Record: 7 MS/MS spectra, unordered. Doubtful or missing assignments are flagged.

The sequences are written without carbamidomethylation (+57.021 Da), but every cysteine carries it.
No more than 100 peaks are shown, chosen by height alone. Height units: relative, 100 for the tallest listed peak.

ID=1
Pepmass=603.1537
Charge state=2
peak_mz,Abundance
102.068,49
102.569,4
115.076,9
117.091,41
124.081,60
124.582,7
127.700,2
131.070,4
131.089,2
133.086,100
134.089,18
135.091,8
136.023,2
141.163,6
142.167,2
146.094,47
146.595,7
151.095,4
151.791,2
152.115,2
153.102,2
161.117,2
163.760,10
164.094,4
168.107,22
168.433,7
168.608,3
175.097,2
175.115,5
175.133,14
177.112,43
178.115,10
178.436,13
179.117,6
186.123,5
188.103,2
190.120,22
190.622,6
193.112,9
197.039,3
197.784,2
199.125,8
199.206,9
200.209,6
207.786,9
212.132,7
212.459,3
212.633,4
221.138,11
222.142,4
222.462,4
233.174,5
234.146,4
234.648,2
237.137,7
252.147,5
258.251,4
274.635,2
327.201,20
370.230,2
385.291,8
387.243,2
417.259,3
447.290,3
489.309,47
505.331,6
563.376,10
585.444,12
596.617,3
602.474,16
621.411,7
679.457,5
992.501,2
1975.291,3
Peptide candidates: unassigned

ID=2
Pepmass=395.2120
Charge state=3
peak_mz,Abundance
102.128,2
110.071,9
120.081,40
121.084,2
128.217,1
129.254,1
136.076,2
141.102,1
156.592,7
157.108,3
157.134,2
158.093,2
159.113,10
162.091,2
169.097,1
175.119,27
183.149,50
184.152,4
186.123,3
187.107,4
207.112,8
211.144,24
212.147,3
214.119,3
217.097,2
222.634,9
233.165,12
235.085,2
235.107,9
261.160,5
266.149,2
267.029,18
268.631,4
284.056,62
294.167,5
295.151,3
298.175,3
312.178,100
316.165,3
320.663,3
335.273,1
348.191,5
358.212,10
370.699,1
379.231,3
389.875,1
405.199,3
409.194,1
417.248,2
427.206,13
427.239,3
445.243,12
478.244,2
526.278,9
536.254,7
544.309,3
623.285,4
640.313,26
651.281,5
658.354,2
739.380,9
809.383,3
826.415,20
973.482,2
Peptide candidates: no reliable match

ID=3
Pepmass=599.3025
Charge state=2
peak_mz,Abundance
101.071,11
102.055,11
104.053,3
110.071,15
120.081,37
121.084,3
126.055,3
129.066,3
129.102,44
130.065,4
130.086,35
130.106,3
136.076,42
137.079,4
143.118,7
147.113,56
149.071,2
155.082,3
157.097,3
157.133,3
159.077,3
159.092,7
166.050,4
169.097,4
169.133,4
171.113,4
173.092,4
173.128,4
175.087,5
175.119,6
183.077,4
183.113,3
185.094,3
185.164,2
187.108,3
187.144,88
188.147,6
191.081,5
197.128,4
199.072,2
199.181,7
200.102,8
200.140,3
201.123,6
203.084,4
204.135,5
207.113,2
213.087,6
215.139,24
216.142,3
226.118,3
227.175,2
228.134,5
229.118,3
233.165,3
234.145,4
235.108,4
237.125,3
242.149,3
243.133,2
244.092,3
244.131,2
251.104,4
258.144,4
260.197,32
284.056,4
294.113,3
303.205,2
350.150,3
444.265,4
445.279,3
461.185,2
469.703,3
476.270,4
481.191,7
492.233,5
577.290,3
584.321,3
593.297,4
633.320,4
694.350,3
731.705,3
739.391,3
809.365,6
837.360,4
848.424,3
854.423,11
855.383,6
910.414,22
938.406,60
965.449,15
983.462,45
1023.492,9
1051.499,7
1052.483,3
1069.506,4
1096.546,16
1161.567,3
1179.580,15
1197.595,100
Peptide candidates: no confident match

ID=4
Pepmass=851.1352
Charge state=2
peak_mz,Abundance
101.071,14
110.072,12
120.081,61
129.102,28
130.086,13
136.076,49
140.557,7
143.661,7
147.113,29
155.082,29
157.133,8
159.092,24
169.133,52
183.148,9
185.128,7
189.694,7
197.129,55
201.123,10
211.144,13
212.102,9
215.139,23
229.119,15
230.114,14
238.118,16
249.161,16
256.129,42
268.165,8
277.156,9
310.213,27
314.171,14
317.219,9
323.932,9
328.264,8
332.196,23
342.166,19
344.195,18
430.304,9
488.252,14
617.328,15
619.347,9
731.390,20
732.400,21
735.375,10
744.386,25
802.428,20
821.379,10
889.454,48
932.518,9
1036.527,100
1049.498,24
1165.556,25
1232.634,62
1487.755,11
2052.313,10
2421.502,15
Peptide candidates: no confident match

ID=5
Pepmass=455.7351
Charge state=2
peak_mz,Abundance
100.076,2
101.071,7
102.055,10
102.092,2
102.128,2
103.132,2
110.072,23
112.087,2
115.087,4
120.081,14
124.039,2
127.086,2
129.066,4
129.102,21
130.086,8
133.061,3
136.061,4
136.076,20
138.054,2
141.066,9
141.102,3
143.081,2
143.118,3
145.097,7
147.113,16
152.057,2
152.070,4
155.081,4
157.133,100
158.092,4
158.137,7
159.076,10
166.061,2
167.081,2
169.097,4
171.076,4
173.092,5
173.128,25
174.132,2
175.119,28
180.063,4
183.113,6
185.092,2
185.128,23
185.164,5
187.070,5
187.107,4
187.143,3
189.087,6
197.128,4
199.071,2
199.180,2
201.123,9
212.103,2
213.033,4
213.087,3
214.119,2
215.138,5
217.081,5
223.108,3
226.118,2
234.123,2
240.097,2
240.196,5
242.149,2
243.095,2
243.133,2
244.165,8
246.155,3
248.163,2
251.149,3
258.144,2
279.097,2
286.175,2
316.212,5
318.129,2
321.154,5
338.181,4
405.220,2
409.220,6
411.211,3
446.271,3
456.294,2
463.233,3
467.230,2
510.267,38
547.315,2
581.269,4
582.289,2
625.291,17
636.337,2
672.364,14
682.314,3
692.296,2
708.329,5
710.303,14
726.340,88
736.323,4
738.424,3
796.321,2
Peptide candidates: unknown

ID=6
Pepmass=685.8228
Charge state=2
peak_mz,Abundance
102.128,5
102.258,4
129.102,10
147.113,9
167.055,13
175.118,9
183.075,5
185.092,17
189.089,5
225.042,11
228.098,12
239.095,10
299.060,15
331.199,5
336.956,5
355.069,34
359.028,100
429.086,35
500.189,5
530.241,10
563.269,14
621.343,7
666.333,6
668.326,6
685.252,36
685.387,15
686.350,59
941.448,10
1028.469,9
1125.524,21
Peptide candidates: no confident match

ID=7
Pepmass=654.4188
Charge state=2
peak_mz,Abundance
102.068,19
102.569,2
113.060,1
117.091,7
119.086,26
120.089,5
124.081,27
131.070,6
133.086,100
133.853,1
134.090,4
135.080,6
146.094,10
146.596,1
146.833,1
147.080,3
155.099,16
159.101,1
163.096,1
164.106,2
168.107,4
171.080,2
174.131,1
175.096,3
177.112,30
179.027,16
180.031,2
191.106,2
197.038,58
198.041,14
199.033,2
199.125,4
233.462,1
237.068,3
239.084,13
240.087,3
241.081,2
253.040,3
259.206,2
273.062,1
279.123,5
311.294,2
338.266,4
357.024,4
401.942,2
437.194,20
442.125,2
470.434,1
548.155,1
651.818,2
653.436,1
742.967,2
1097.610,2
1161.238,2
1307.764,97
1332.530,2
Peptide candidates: unassigned

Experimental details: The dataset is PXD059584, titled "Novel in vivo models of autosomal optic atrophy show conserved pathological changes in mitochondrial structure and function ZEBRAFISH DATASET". Biological source: Danio rerio. The study tests how loss of Opa1, the gene behind autosomal optic atrophy, affects mitochondrial proteins in vivo, using zebrafish opa1 crispant larvae. Heads of opa1 crispant and buffer-injected control larvae at about 123 hours post fertilisation were compared by label-free proteomics. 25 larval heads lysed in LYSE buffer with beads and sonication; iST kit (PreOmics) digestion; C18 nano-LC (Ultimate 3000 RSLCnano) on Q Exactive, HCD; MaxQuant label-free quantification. Cleavage enzyme: trypsin. Spectra were acquired on Q Exactive. The peak lists were processed by MaxQuant, which moves fragments of known charge to their 1+ m/z.